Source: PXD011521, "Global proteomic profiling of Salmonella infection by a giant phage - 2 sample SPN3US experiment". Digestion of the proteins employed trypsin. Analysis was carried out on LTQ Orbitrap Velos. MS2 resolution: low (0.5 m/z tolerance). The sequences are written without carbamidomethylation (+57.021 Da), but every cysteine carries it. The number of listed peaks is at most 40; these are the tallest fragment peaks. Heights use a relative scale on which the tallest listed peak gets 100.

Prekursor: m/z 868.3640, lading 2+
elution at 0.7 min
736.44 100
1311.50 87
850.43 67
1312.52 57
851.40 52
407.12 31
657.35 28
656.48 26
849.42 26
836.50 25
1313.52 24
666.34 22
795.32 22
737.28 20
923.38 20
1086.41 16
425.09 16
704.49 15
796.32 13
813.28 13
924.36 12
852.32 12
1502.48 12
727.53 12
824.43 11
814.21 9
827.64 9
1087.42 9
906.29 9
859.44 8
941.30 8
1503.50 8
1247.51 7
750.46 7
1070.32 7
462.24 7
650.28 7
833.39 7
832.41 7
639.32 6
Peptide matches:
1) YTCPQYQEGM[Oxidation]LDSK | near certain, 99%
Error: -5.5 ppm | Matched intensity: 58% | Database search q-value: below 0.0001 | Measured neutral mass: 1734.713 Da | Order not fixed by the main ion series: Y1-T2, P4-Q5, G9-M10, L11-D12, S13-K14
Assignments: y4+ (462.24), y6+ (666.34), y7+ (795.32), y8+ (923.38), y9+ (1086.41), y11+ (1311.50), y11++ (656.48), y12++ (736.44), b3+ (425.09), b5+ (650.28), b6+ (813.28), b7+ (941.30), b8+ (1070.32), b12+ (1502.48), y8-NH3+ (906.29), b3-H2O+ (407.12), parent-H2O++ (859.44), y8+ 13C (924.36), y9+ 13C (1087.42), y11+ 13C (1312.52), b12+ 13C (1503.50)